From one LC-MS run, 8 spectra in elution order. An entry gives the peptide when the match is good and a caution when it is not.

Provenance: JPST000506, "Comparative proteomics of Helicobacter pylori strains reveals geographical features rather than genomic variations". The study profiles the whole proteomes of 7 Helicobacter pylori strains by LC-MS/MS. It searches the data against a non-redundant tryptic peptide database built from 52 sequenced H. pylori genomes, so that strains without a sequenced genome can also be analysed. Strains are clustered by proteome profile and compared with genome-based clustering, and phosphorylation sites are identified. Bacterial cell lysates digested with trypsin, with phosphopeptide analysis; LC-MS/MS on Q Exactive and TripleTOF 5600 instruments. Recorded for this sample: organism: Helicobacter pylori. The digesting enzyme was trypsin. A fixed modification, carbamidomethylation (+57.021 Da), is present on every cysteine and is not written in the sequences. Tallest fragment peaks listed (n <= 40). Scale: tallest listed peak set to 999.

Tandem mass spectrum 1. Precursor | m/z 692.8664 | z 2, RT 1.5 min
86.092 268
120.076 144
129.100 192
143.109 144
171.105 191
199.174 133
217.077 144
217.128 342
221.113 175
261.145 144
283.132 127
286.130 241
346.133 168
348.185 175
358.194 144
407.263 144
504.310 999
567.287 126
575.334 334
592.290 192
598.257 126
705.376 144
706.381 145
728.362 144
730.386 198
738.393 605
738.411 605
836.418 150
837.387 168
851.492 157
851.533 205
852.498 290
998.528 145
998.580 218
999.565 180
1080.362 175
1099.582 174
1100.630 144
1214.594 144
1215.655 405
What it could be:
1. GLDTFLYAPFLK 90%
Modifications: none | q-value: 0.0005 | Taxon: Helicobacter pylori | Observed mass: 1383.718 Da | Order taken from the database: G1-T4, Y7-A8, F10-K12
Identified fragments:
129.10  y_1-H2O
348.19  int. LYA
407.26  y_3
504.31  y_4
738.41  y_6
851.49  y_7
998.58  y_8

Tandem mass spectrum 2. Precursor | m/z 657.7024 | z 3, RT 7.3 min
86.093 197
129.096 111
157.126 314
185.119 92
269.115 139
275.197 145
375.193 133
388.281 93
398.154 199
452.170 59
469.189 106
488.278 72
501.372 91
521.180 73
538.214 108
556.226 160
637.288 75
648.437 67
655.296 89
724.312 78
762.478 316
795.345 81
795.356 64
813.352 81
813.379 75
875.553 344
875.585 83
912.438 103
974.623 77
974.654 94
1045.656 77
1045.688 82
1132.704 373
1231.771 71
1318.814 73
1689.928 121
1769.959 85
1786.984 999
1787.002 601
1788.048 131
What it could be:
1. AIPGNEASVSAVLNFLIKK 99%
Modifications: none | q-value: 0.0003 | Taxon: Helicobacter pylori | Observed mass: 1970.085 Da | Order taken from the database: A1-I2, G4-A7, L16-K19
Identified fragments:
501.37  y_4
648.44  y_5
762.48  y_6
875.59  y_7
974.65  y_8
1045.69  y_9
1132.70  y_10
1231.77  y_11
1318.81  y_12
1689.93  y_16
1769.96  y_17-NH3
1787.00  y_17

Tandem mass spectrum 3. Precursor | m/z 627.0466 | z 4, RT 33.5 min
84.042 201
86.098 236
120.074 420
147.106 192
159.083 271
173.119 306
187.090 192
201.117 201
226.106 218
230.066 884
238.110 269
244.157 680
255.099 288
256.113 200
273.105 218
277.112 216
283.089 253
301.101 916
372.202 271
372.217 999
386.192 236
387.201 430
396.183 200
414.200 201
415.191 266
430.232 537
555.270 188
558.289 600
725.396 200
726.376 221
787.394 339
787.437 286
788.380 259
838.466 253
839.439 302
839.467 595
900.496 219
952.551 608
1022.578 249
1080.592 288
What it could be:
1. SLWMFEEQIDPASALTQWPQK 60%
Observed mass: 2504.157 Da
Identified fragments:
86.10  immonium L/I
372.22  y_3
387.20  b_3
900.50  y_7

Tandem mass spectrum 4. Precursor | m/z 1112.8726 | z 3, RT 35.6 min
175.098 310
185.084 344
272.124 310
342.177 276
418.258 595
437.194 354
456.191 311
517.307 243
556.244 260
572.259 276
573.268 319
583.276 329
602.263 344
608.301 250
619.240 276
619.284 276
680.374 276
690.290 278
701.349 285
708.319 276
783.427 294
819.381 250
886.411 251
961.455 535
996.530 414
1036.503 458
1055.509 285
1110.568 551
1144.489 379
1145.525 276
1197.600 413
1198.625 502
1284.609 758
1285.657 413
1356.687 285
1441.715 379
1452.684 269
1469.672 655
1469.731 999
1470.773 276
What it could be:
1. TTSTTYAQSLLSNLTDAVNASSNNTTYVSALK 60%
Observed mass: 3335.596 Da
Identified fragments:
272.12  b_3-H2O
418.26  y_4
708.32  b_7-H2O
996.53  y_9
1036.50  b_10-H2O
1110.57  y_10
1197.60  y_11
1198.63  y_23++
1284.61  y_12
1452.68  y_14-NH3
1469.73  y_14

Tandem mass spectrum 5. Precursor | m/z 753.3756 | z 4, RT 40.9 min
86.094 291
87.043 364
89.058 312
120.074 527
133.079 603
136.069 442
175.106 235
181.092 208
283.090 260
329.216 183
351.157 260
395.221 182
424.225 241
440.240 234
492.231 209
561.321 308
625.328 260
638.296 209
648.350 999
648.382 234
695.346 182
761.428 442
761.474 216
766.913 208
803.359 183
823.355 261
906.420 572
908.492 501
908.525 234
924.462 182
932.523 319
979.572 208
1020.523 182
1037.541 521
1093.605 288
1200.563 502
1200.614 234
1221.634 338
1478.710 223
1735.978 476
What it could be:
1. SLNHELETLYFMPTLQNAFISSSIVR 60%
Observed mass: 3009.473 Da
Identified fragments:
86.09  immonium L/I
648.38  y_6
766.91  y_14++
906.42  b_8-H2O
908.53  y_8
924.46  b_8
979.57  y_9
1020.52  b_9-NH3
1037.54  b_9
1093.61  y_10
1200.61  b_10
1478.71  b_12

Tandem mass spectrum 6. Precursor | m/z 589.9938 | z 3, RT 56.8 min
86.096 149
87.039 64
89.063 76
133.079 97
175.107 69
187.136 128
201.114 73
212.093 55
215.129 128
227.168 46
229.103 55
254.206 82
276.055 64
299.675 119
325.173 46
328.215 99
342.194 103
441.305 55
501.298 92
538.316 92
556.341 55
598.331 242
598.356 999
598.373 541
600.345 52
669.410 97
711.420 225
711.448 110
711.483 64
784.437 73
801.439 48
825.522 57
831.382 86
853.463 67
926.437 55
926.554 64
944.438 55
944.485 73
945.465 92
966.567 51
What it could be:
1. TLLLDIDCIIPNIVR 99%
Modifications: only the fixed ones | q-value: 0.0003 | Taxon: Helicobacter pylori | Observed mass: 1766.960 Da | Order taken from the database: T1-L4, P11-R15
Identified fragments:
86.10  immonium L/I
441.31  b_4
538.32  b_5-H2O
556.34  b_5
598.33  y_10-NH3++
598.37  y_5
669.41  b_6
711.45  y_6
784.44  b_7
944.49  b_8

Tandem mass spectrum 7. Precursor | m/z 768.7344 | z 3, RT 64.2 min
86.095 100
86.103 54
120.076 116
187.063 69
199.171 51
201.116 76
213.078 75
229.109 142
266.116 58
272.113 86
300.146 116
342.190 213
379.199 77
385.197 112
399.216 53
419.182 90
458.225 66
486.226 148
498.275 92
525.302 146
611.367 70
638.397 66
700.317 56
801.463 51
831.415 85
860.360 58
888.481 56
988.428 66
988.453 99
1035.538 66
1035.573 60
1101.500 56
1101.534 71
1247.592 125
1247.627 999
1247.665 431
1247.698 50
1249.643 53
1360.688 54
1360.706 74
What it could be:
1. EGLFGVDILIPDFSYLHQIK 90%
Modifications: none | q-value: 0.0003 | Taxon: Helicobacter pylori | Observed mass: 2303.181 Da | Order taken from the database: E1-L3, F4-I8, P11-D12, H17-K20
Identified fragments:
86.10  immonium L/I
300.15  b_3
486.23  b_5-H2O
525.30  y_4
638.40  y_5
700.32  b_7-H2O
801.46  y_6
831.42  b_8
888.48  y_7
1035.54  y_8
1247.63  y_10
1360.71  y_11

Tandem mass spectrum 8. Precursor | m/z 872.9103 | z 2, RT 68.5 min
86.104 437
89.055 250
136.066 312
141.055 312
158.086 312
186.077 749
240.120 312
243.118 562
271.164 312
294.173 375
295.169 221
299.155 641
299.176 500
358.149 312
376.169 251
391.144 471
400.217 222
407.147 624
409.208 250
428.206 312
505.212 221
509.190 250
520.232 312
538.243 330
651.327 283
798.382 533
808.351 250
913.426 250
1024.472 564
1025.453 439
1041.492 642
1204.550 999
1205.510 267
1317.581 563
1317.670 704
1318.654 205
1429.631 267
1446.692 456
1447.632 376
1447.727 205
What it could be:
1. NALELYQDFIEDFK 95%
Modifications: none | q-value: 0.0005 | Observed mass: 1743.806 Da | Order taken from the database: N1-L3, D8-F9, D12-K14
Identified fragments:
299.18  b_3
400.22  a_4
409.21  y_3
428.21  b_4
520.23  y_4-H2O
538.24  y_4
651.33  y_5
913.43  y_7
1024.47  y_8-NH3
1041.49  y_8
1204.55  y_9
1318.65  b_11-H2O
1429.63  y_11-NH3
1446.69  y_11